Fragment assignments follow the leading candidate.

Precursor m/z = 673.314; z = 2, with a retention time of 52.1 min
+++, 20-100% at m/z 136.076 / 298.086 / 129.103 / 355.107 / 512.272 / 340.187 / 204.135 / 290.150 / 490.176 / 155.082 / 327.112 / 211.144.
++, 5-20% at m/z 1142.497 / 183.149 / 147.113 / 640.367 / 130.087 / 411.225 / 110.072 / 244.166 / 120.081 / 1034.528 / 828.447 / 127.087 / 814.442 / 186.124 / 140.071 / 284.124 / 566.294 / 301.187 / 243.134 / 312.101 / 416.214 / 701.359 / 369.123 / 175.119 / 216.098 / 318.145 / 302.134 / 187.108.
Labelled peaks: 147.113 [y1 +K], 204.135 [y2 +G], 416.214 [y4 +PD], 701.359 [y6 +RE], 814.442 [y7 +I], 1034.528 [y9 +GY], 566.294 [y10²⁺ +P], 312.101 [b3 +C[+39.9949]AP], 369.123 [b4 +G], 1142.497 [b10], 129.103 [y1-H2O], 130.087 [y1-NH3], 186.124 [y2-H2O], 187.108 [y2-NH3], 302.134 [y3-NH3], 318.145 [int PGY], 136.076 [imm(Y)]
Putative peptide: C[+39.9949]APGYIREPDGK - more likely than not
Observed mass: 1344.613 Da

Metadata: The sample under study is from Mus musculus. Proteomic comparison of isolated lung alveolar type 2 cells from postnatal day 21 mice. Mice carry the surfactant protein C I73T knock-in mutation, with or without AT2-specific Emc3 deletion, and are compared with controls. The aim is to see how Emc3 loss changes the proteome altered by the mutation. Experimental condition: strain: C57BL/6J; material: isolated lung alveolar type 2 cells; genotype: Sftpc I73T knock-in (I73T/CreERT). Digestion enzyme: trypsin. Instrument used: Q Exactive HF. Fragmentation used: HCD.